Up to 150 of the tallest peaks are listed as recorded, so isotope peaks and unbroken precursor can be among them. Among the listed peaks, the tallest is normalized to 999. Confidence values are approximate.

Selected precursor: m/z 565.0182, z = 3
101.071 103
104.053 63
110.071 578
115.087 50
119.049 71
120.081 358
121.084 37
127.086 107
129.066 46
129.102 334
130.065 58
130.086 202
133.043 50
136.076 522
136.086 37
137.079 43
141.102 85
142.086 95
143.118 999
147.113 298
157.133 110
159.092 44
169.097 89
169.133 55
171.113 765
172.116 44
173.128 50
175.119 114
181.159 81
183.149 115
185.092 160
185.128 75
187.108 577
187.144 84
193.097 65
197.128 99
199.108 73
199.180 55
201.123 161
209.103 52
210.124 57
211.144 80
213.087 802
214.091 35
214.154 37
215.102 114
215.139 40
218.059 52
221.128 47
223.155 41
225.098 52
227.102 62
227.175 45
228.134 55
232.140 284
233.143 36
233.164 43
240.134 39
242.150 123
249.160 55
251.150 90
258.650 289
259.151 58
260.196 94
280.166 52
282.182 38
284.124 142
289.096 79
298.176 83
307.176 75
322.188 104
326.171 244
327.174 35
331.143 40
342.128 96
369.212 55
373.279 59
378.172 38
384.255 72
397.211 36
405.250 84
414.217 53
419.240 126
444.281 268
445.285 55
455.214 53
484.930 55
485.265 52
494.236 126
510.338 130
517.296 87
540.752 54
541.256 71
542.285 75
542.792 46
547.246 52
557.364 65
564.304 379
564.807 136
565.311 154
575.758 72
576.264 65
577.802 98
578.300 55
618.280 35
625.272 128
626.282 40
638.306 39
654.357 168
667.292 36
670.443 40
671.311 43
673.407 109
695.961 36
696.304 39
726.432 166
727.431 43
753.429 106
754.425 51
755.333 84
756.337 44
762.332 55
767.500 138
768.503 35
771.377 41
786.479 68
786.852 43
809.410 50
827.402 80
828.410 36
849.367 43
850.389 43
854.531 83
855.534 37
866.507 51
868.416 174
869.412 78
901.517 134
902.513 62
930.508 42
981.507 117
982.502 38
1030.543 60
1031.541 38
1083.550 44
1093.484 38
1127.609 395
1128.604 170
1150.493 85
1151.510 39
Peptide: HLAPPPLLSPLLPSIK, probability 99%
PTMs: none
Chemical formula: C82H137N19O19
Calculated mass: 1692.0338 Da
Precursor error: -0.6 ppm
Intensity explained: 20%
Bond coverage: 13 of 15
Taxon: Homo sapiens
Fragment assignments: imm H at 110.071; y1-18 at 129.102; y1-17 at 130.086; y1 at 147.113; b4(2+) at 210.124; a2 at 223.155; b2 at 251.150; b5(2+) at 258.650; b5(2+) 13C at 259.151; y2 at 260.196; b6(2+) at 307.176; b3 at 322.188; y7(2+) at 384.255; b4 at 419.240; y4 at 444.281; y4 13C at 445.285; y5 at 557.364; y6 at 670.443; b7 at 726.432; b7 13C at 727.431; y7 at 767.500; y7 13C at 768.503; y8 at 854.531; y8 13C at 855.534

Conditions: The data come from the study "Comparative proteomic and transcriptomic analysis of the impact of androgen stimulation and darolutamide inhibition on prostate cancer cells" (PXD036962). The sample comes from Homo sapiens. Sample details: strain: VCaP; material: prostate cancer cell line. Protease: trypsin. The mass spectrometer used was Q Exactive Plus, with HCD as the fragmentation method.